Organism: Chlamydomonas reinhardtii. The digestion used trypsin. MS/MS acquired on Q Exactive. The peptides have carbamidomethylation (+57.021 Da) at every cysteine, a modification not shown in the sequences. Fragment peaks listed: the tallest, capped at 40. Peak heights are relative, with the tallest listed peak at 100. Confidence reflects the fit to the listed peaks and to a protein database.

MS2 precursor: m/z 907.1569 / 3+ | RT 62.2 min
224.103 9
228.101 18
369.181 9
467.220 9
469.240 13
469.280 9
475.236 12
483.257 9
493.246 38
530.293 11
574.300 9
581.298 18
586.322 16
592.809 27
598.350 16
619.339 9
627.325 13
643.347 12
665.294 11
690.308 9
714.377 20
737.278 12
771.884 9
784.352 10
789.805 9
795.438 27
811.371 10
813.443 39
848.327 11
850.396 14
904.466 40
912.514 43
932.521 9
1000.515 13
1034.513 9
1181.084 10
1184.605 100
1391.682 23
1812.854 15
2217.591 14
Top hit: SGSIVAAGAVVPPNTTIPSGQVWAGSPAK
Reliability: 90%
Modified residues: none
Monoisotopic mass: 2718.4341 Da
Protein's organism: Chlamydomonas reinhardtii
Neutral mass: 2718.449 Da
Residues whose order the peaks leave open: S1-A7, P12-I17, P18-S19, G20-W23, A24-K29
Matched peaks: int PSGQV 469.240, y6+ 530.293, b7+ 586.322, y12++ 592.809, b8+ 643.347, b9+ 714.377, b10-H2O+ 795.438, b10+ 813.443, y18++ 904.466, b11+ 912.514, y10+ 1000.515, y12+ 1184.605